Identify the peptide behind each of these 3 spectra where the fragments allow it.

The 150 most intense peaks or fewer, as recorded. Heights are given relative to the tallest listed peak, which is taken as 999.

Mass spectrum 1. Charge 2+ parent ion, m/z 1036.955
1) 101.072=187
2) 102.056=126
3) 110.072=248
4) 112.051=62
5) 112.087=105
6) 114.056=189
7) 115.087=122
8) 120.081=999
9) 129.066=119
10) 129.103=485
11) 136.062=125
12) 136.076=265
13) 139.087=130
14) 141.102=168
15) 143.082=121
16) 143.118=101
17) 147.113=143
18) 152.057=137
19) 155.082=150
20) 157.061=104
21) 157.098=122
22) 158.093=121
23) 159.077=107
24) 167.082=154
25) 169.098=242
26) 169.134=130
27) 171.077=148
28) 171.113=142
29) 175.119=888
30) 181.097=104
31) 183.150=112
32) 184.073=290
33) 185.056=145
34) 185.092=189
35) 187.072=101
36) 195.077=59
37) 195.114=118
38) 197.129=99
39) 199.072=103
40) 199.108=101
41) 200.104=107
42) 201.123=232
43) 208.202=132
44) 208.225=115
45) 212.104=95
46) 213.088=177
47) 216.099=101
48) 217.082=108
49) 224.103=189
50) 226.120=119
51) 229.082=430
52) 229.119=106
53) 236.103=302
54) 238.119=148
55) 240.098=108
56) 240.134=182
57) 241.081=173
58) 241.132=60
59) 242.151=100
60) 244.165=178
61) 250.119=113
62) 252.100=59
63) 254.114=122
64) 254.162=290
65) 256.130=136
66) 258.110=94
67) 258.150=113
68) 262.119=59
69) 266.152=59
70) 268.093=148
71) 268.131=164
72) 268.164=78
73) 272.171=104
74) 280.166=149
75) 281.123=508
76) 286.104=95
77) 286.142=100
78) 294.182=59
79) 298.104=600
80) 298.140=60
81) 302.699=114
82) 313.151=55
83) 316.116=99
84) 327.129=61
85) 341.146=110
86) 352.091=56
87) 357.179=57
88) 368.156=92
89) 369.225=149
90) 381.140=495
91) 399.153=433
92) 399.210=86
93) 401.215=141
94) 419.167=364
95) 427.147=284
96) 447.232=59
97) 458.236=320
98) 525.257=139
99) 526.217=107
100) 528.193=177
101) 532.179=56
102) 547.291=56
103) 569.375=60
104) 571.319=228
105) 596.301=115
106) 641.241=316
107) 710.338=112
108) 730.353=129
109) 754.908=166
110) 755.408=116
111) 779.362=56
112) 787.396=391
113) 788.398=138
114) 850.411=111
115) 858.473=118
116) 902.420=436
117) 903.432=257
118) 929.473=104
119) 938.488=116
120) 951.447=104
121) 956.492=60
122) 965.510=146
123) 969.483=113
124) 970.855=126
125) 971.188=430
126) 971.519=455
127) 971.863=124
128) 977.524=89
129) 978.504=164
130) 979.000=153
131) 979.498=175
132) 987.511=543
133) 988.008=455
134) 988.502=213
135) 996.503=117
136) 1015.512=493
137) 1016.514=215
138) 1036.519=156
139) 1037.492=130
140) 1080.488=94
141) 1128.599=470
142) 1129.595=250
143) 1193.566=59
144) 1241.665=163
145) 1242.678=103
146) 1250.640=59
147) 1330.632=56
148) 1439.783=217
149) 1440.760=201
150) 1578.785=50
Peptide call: S[Phospho]NPSS[Phospho]PTLLIDSELGPER selected as M+1, uncertain, 60%; SNPS[Phospho]S[Phospho]PTLLIDSELGPER selected as M+1, outside chance, 20%; S[Phospho]NPS[Phospho]SPTLLIDSELGPER selected as M+1, outside chance, 15%
Peak identities (best match):
102.056,Imm-E
112.087,Imm-R-NH3
158.093,y1-NH3
175.119,y1
184.073,b2-H3PO4
268.164,internal LGP
281.123,b3-H3PO4
352.091,internal PSS[Phospho]
368.156,b4-H3PO4
401.215,y3
458.236,y4
571.319,y5
754.908,y14-H3PO4 2+
755.408,y14-H3PO4 2+ 13C
787.396,y7
788.398,y7 13C
902.420,y8
1015.512,y9
1016.514,y9 13C
1128.599,y10
1129.595,y10 13C
1241.665,y11
1242.678,y11 13C
1439.783,y13

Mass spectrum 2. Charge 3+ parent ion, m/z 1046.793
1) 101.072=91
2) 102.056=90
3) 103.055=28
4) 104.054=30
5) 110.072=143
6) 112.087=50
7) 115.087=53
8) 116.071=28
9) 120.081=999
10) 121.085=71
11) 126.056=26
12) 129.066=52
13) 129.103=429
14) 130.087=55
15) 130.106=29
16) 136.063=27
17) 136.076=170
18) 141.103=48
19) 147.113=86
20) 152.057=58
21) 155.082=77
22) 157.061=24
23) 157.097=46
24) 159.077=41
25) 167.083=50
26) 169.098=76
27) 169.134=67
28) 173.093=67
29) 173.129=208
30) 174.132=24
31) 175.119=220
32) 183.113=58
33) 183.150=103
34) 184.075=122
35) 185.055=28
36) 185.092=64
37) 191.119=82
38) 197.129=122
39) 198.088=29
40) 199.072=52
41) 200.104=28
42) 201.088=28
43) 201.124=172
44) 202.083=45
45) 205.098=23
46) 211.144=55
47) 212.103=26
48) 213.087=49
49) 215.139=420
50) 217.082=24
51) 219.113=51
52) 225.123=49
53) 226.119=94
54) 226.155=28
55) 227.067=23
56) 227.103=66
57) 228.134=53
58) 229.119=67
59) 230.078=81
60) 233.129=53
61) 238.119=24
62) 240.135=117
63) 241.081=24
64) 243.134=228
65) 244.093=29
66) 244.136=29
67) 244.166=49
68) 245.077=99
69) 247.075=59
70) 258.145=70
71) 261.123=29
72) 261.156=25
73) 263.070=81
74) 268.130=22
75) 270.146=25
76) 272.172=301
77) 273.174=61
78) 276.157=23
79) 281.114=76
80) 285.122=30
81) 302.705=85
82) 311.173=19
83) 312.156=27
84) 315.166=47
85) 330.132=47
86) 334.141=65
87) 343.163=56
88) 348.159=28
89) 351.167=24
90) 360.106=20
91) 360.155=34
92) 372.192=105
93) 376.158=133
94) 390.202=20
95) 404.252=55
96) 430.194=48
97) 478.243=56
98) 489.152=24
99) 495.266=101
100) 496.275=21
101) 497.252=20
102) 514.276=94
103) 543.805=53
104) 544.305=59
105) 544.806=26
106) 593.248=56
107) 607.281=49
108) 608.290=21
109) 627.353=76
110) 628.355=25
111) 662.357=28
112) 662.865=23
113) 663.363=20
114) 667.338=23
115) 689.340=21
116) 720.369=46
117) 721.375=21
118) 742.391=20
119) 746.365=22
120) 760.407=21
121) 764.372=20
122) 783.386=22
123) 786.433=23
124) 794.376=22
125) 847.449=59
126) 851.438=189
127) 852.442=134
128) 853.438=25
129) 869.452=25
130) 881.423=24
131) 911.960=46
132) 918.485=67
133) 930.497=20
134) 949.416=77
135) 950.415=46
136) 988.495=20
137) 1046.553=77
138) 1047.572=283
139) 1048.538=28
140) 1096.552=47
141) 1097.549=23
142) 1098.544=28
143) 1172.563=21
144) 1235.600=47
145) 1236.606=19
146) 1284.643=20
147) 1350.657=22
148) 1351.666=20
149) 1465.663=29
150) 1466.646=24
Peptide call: ELFADDEEDTLS[Phospho]LLDDSTEASNEIKEK selected as M+2, uncertain, 60%; ELFADDEEDT[Phospho]LSLLDDSTEASNEIKEK selected as M+2, outside chance, 25%
Peak identities (best match):
102.056,a1
120.081,Imm-F
121.085,Imm-F 13C
129.103,y1-H2O
130.087,y1-NH3
130.106,y1-H2O 13C
147.113,y1
215.139,a2
225.123,b2-H2O
243.134,b2
244.136,b2 13C
258.145,y2-H2O
276.157,y2
334.141,internal FAD
360.106,internal DDE
372.192,b3-H2O
390.202,b3
404.252,y3
760.407,y6
847.449,y7
918.485,y8
1235.600,y11
1236.606,y11 13C
1350.657,y12
1351.666,y12 13C
1465.663,y13

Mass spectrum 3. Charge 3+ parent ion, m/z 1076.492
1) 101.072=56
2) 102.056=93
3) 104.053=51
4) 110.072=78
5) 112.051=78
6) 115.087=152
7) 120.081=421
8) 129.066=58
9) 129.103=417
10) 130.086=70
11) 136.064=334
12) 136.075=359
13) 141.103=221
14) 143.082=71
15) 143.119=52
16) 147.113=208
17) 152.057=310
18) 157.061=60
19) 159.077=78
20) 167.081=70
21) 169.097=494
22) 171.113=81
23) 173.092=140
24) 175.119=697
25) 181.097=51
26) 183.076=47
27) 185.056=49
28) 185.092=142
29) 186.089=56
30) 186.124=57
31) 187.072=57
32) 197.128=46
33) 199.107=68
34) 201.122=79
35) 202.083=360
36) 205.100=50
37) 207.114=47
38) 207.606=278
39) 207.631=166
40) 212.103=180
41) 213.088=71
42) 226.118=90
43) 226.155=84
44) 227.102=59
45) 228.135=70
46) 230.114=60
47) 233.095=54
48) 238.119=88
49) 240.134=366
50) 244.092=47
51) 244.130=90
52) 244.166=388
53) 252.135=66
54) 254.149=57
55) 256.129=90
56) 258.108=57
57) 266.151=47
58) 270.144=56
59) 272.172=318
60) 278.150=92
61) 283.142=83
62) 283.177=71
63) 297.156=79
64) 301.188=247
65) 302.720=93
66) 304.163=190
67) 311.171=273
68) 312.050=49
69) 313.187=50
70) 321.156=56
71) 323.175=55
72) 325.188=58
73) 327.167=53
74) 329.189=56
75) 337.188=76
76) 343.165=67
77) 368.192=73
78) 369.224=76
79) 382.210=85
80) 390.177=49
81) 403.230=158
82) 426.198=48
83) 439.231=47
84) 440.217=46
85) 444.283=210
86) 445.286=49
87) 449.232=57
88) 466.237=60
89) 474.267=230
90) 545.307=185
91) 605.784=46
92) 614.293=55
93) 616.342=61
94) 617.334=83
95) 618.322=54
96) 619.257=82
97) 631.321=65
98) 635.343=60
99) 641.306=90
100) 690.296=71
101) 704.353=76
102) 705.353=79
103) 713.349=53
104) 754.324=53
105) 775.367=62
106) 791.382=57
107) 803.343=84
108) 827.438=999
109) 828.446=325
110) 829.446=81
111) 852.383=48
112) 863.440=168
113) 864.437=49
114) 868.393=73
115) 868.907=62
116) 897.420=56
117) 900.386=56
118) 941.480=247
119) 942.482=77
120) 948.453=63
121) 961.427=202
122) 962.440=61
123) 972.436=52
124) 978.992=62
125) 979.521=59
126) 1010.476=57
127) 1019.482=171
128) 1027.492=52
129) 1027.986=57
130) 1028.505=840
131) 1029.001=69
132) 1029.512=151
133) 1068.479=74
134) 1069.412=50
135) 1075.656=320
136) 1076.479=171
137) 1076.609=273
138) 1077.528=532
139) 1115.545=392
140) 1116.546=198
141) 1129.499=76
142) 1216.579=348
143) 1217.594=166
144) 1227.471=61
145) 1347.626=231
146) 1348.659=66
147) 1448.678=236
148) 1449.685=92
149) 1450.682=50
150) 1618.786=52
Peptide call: SAPPT[Phospho]RTST[Phospho]PAPAAAAGLTMTSSNPNAAAVER selected as M+1, outside chance, 30%; SAPPTRTS[Phospho]T[Phospho]PAPAAAAGLTMTSSNPNAAAVER selected as M+1, outside chance, 20%; SAPPTRT[Phospho]ST[Phospho]PAPAAAAGLTMTSSNPNAAAVER selected as M+1, outside chance, 10%; SAPPT[Phospho]RTS[Phospho]TPAPAAAAGLTMTSSNPNAAAVER selected as M+1, outside chance, 10%
Peak identities (best match):
102.056,Imm-E
104.053,Imm-M
159.077,b2
175.119,y1
228.135,a3
238.119,b3-H2O
240.134,internal APA
256.129,b3
266.151,internal APP
283.142,internal PNA
304.163,y2
311.171,internal APAA
313.187,internal AAGL
337.188,internal PAPA
382.210,internal PAAAA
403.230,y3
439.231,internal PAAAAG
474.267,y4
545.307,y5
616.342,y6
690.296,b6
827.438,y8
828.446,y8 13C
829.446,y8 13C2
941.480,y9
942.482,y9 13C
1028.505,y10
1029.512,y10 13C
1115.545,y11
1116.546,y11 13C
1129.499,b11-H3PO4
1227.471,b11
1347.626,y13
1448.678,y14
1449.685,y14 13C
1450.682,y14 13C2
1618.786,y16

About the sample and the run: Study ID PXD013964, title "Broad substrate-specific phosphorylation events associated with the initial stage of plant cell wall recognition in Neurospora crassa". Organism: Neurospora crassa. Digestion protease: trypsin. Spectra were acquired on Q Exactive.